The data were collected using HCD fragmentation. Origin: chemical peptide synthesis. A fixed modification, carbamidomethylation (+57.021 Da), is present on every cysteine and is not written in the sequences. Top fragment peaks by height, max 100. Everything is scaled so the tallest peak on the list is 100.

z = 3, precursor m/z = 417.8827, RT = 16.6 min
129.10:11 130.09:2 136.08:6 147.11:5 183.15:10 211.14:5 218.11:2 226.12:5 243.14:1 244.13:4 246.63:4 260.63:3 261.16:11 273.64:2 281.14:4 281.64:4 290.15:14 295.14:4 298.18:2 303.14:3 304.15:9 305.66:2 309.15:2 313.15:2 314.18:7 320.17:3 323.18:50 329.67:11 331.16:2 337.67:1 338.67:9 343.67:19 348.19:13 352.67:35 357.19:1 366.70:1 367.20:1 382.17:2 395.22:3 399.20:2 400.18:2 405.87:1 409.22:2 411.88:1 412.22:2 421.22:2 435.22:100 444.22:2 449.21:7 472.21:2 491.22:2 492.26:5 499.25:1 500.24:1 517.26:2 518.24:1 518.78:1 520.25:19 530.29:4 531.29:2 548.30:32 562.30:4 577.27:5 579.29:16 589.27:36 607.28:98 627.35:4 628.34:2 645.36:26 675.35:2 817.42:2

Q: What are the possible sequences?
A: YREASPLSSNK
P(correct): 0.99
Close rivals: nothing close

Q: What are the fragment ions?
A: 129.10 (y1-H2O), 130.09 (y1-NH3), 136.08 (imm. Y), 147.11 (y1), 183.15 (int. PL-CO), 211.14 (int. PL), 218.11 (y4^2), 243.14 (y2-H2O), 244.13 (y2-NH3), 260.63 (b4^2), 261.16 (y2), 295.14 (b5-H2O^2), 298.18 (int. SPL), 303.14 (b2-NH3), 304.15 (b5^2), 314.18 (y6-H2O^2), 320.17 (b2), 323.18 (y6^2), 331.16 (y3-NH3), 343.67 (b6-H2O^2), 348.19 (y3), 352.67 (b6^2), 357.19 (int. REA), 366.70 (y7^2), 409.22 (b7^2), 411.88 (prec-H2O^3), 421.22 (a3), 435.22 (y4), 444.22 (int. REAS), 449.21 (b3), 492.26 (a4), 499.25 (int. PLSSN), 520.25 (b4), 530.29 (y5-H2O), 548.30 (y5), 579.29 (a5), 589.27 (b5-H2O), 607.28 (b5), 627.35 (y6-H2O), 645.36 (y6), 817.42 (b7)

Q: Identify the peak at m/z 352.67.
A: m/z 352.67: b6^2, the first 6 residues (YREASP), charge 2+.

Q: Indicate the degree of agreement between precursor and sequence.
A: The calculated value is m/z 417.8824, and the resulting error is +0.6 ppm.